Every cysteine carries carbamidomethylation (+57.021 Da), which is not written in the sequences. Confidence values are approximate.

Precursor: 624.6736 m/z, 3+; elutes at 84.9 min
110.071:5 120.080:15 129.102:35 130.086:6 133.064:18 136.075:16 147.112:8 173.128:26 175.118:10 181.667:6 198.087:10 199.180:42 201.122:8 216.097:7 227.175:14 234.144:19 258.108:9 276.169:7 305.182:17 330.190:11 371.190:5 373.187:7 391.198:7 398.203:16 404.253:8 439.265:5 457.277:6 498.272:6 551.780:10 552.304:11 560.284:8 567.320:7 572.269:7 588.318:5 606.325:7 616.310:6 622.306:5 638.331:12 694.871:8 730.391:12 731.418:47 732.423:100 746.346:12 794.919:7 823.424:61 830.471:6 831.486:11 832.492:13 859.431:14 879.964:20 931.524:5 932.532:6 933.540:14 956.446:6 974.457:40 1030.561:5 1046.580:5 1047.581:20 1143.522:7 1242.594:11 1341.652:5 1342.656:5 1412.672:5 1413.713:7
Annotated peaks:
- y1, 147.11
- y2, 234.14
- y3, 305.18
- y4, 404.25
- y10++, 552.30
- y12++, 638.33
- y13++, 694.87
- y14++, 730.39
- y15++, 794.92
- y16++, 823.42
- y17++, 879.96
- b2, 227.18
- y1-H2O, 129.10
- y1-NH3, 130.09
- a2, 199.18
- internal-GEA, 258.11
- internal-LGEA, 371.19
Proposed peptide: ILGEALGDDRTEVVVASK, 99%
Formula: C80H138N22O29
Calculated monoisotopic mass: 1871.0000 Da
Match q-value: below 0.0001
Protein: Uncharacterized oxidoreductase Rv2298 (Rv2298, P9WQA7)
Residues: 67-84
Taxon: Mycobacterium tuberculosis
Order not fixed by the main ion series: G7-D8, D9-V14
Apparently also in the isolation window: FKDLGEEHFK [z=2] - b2 276.17, b3 391.20, y4 560.28, y6 746.35, y7 859.43, b8 956.45, y8 974.46

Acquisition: The sample analysed here came from Mycobacterium tuberculosis H37Rv. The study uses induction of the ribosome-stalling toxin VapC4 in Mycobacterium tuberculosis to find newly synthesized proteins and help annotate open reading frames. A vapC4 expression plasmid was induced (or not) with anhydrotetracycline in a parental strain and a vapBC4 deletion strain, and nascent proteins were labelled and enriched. Peptides were generated by digestion with trypsin. The mass spectrometer was Orbitrap Eclipse.